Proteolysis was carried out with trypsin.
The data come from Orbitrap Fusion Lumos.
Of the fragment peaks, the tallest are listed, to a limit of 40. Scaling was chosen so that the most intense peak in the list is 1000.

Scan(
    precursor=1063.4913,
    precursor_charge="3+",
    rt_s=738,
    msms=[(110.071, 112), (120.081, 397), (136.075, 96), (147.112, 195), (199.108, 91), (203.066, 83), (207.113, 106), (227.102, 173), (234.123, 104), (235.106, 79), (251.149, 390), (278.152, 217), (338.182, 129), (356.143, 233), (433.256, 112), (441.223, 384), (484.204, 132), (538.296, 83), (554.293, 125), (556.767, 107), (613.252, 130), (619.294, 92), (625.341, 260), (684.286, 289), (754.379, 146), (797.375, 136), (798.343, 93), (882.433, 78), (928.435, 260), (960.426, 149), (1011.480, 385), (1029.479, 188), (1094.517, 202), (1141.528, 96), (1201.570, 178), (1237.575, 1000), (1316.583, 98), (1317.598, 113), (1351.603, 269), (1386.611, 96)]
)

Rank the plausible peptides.
LHSLSTSSDTTADSFSSLNPEEQEALYMK
ID confidence: 99%
Also possible: none found

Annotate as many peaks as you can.
  110.071 Imm-H
  120.081 Imm-F
  136.075 Imm-Y
  147.112 y(1)
  199.108 internal PE-CO
  203.066 internal SD
  207.113 internal SF-CO
  227.102 internal PE
  235.106 internal SF
  251.149 b(2)
  278.152 y(2)
  338.182 b(3)
  356.143 internal PEE
  433.256 b(4)-H2O
  441.223 y(3)
  484.204 internal PEEQ
  538.296 b(5)
  554.293 y(4)
  556.767 b(11)-H2O(2+)
  619.294 y(10)(2+)
  625.341 y(5)
  684.286 internal PEEQEA
  754.379 y(6)
  882.433 y(7)
  928.435 b(9)
  1011.480 y(8)
  1029.479 b(10)
  1201.570 b(12)
  1237.575 y(10)
  1316.583 b(13)
  1351.603 y(11)

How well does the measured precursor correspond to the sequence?
The m/z calculates to 1063.4907, so the error is +0.5 ppm.

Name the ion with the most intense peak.
Peak at m/z 1237.575, assigned y(10): the last 10 residues (PEEQEALYMK), charge 1+.

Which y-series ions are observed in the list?
y1, y2, y3, y4, y5, y6, y7, y8, y10 and y11.